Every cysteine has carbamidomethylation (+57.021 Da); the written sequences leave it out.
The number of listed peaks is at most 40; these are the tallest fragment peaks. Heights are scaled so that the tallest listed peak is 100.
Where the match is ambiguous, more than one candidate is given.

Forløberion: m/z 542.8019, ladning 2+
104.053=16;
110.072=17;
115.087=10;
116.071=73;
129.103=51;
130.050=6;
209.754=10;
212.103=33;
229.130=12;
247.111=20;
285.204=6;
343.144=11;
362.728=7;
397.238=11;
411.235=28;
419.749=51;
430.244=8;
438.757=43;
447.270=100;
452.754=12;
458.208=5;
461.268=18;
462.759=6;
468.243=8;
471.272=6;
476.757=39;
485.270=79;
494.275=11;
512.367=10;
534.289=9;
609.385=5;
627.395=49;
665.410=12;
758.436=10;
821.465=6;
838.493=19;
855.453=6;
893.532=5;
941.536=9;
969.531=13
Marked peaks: 116.071 y1 +P; 247.111 y2 +M; 458.208 y4 +PN; 285.204 b2 +KR; 512.367 b4 +VK; 627.395 b5 +D; 362.728 b6^2+ +P; 838.493 b7 +N; 419.749 b7^2+; 969.531 b8 +M; 485.270 b8^2+; 343.144 y3-H2O; 609.385 b5-H2O; 821.465 b7-NH3; 411.235 b7-NH3^2+; 476.757 b8-NH3^2+; 941.536 a8; 534.289 precursor-NH3^2+; 212.103 internal PN; 104.053 Imm-M
Peptide: KRVKDPNMP
Estimated confidence: 99%
Formula: C46H81N15O13S
Theoretical neutral mass: 1083.5859 Da
Precursor error: +3.1 ppm

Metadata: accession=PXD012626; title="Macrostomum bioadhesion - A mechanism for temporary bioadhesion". The sample originates from Macrostomum lignano. The sample: strain: DV1; material: tail tissue; extract: deglycosylated. Protein digestion was performed with Lys-N. Acquired on Q Exactive with HCD.